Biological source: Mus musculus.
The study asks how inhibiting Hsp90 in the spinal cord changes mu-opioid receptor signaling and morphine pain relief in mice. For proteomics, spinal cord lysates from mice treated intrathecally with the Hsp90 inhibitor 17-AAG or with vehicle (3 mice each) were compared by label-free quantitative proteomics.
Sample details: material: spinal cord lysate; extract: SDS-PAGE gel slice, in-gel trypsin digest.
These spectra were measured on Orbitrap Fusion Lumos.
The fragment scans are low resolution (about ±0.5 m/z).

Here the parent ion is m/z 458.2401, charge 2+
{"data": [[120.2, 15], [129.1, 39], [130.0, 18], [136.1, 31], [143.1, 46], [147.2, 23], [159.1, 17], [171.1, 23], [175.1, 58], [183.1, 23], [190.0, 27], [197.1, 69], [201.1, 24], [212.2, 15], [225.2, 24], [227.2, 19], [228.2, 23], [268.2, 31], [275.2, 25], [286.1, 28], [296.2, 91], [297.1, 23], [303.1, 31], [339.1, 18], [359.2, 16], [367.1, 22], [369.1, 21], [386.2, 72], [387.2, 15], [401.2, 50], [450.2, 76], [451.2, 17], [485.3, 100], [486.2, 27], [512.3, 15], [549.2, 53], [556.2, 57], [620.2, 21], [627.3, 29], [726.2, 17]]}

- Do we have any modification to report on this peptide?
  Yes, the peptide carries ammonia loss on the N-terminus and oxidation on M6.

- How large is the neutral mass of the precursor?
  By the relation M = (m/z − 1.00728) × 2, M is 914.466 Da.

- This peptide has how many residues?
  Peptide length = 8 residues.

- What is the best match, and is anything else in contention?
  (-nh3)-QIAAVM(ox)QR (99%)

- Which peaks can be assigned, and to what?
  175.1 y1 +R, 303.1 y2 +Q, 450.2 y3 +M(ox), 549.2 y4 +V, 275.2 y4(2+), 620.2 y5 +A, 225.2 b2 +(-nh3)-QI, 296.2 b3 +A, 367.1 b4 +A, 286.1 y2-NH3, 197.1 a2, 268.2 a3, 451.2 y3 iso1